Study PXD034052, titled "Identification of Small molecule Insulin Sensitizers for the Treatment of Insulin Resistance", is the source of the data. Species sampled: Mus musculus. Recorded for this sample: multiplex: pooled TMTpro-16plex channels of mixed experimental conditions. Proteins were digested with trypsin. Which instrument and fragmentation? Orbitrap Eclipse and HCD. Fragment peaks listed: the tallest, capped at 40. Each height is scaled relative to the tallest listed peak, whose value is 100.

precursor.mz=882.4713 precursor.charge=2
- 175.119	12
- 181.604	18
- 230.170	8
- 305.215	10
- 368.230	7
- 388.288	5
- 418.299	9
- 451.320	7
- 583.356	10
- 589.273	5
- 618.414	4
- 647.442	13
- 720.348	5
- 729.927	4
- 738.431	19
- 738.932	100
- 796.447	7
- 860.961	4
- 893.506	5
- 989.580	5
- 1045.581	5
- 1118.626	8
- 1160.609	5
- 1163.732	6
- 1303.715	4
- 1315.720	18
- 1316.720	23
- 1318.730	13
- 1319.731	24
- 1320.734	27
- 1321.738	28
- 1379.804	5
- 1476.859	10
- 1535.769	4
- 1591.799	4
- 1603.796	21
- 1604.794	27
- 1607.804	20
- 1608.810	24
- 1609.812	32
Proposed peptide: (+42.01)-MDPSEFK(+304.21)PTPLR
Posterior probability: 90%
Precursor error: +1.8 ppm; Cleavages seen: 3 of 11; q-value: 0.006; Species: Mus musculus; Neutral mass: 1762.928 Da; Residues whose order the peaks leave open: M1-D2, P3-K7, P8-L11
Fragment annotation:
mz,ion
175.12,y1+
305.22,cleaved tag
368.23,y3-NH3+
583.36,y5+
729.93,y10-NH3++
738.43,y10++
Likely interfering peptide: (+304.21)-IVTLEEEPVK(+304.21), charge 2, m/z 883.03; its peaks: y1+ 451.32, b3+ 618.41, y3+ 647.44, b6+ 989.58, b7+ 1118.63